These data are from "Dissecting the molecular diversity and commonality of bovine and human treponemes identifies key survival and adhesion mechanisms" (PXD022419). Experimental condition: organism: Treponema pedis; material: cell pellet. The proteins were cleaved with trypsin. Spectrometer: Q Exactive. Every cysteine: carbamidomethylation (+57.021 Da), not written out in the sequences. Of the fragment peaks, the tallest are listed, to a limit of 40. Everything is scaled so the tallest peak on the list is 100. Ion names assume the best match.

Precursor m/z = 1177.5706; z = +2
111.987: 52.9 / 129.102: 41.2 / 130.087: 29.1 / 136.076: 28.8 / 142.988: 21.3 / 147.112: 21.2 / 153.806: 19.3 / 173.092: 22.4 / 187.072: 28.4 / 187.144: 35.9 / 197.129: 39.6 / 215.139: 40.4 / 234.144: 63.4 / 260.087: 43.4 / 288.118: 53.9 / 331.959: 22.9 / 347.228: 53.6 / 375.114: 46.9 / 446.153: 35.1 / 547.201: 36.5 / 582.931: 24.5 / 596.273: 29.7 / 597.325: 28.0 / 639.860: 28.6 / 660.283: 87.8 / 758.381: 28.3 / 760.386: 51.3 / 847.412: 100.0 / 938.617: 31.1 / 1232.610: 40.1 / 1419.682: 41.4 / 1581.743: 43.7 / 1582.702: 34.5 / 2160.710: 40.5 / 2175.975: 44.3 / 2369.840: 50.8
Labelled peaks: 147.112 y1+; 234.144 y2+; 347.228 y3+; 597.325 y5+; 760.386 y6+; 847.412 y7+; 1232.610 y11+; 1581.743 y13+; 215.139 b2+; 660.283 b7+; 129.102 y1-H2O+; 130.087 y1-NH3+; 197.129 b2-H2O+; 187.144 a2+; 173.092 TA internal; 187.072 AD internal; 260.087 DSG internal; 288.118 TAD internal; 375.114 DSGD internal; 136.076 imm. Y
Peptide: ITADSGDIYWGQTVSYSYLSK - secure
PTMs: none; Chemical formula: C107H156N24O36; Precursor error: +6.5 ppm; Explained intensity: 62%; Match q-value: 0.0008